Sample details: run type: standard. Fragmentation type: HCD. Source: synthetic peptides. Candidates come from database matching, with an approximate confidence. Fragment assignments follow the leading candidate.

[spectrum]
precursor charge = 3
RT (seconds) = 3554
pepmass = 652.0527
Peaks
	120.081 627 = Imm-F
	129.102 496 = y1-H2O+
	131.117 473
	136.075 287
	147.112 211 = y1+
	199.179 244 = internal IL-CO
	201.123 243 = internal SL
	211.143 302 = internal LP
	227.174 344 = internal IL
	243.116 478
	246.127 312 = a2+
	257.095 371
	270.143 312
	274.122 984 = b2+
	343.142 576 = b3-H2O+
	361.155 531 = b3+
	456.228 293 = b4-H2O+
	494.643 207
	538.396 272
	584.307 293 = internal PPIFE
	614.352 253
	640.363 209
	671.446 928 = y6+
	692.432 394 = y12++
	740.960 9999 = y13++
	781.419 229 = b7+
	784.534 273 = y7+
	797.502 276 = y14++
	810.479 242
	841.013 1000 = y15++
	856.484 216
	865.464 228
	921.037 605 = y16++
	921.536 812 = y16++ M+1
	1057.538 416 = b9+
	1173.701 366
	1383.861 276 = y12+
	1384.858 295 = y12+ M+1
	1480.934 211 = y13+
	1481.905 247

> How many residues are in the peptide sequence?
Number of residues: 17.

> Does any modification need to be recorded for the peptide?
Yes, the peptide carries carbamidomethylation on C2.

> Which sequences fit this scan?
IC[Carbamidomethyl]SLPPIFEILPVKSLK
ID confidence: high

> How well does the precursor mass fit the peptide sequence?
The calculated m/z is 652.0530, so the error is -0.5 ppm.

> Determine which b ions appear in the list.
b2, b3, b7 and b9.

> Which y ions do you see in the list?
y1, y6, y7, y12, y13, y14, y15 and y16.

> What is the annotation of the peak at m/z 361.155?
That peak, m/z 361.155, is b3+: the first 3 residues (ICS), charge 1+.